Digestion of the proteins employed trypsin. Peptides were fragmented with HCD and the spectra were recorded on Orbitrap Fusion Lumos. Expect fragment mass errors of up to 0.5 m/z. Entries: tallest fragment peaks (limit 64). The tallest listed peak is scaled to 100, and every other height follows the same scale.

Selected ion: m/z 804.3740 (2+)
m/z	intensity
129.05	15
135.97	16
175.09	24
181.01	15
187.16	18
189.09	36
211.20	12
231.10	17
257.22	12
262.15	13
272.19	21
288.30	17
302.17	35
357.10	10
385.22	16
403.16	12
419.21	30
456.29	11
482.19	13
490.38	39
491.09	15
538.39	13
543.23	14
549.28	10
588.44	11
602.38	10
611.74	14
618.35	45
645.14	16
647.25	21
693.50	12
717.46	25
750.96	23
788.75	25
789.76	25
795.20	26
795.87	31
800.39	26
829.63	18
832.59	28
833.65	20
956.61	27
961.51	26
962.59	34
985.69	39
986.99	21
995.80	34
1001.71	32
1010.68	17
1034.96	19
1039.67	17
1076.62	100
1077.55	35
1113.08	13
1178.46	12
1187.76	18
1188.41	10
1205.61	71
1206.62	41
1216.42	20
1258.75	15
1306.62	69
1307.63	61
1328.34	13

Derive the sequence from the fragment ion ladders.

The precursor ion at m/z 804.3740 carries charge 2+, so its neutral mass is 1606.733 Da.

y ladder from the C-terminus, baseline water + proton = 19.018:
y1 175.09: +156.07 = R
y2 288.30: +113.21 = L/I
y3 419.21: +130.91 = M
y4 490.38: +71.17 = A
y5 618.35: +127.97 = K/Q
y6 717.46: +99.11 = V
y7 832.59: +115.13 = D
y8 961.51: +128.92 = E
y9 1076.62: +115.11 = D
y10 1205.61: +128.99 = E
y11 1306.62: +101.01 = T
From the final y ion to the whole peptide (MH+): 301.12 = a gap, perhaps D + W

b ions, from the N-terminus, starting at a proton (1.007):
b2 189.09: +188.08 = a gap, perhaps G + M, or S + T
b3 302.17: +113.08 = L/I
b4 403.16: +100.99 = T
b6 647.25: +244.09 = a gap, perhaps D + E, or F + P, or L/I + M, or M(+15.99) + P

Putting the steps together: {188.08}LTEDEDV(K/Q)AMLR. This is not a full sequence. Leu and Ile weigh the same, so both are written L.

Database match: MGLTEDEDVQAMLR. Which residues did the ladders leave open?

MG weighs 188.062, for the gap of 188.08.
Peptide mass: 1606.733 Da (calculated).

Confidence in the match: very high
Peaks accounted for: 175.09 (y1) | 189.09 (b2) | 288.30 (y2) | 302.17 (b3) | 385.22 (b4-18) | 403.16 (b4) | 419.21 (y3) | 490.38 (y4) | 618.35 (y5) | 647.25 (b6) | 717.46 (y6) | 832.59 (y7) | 961.51 (y8) | 1076.62 (y9) | 1077.55 (y9 M+1) | 1205.61 (y10) | 1206.62 (y10 M+1) | 1306.62 (y11) | 1307.63 (y11 M+1)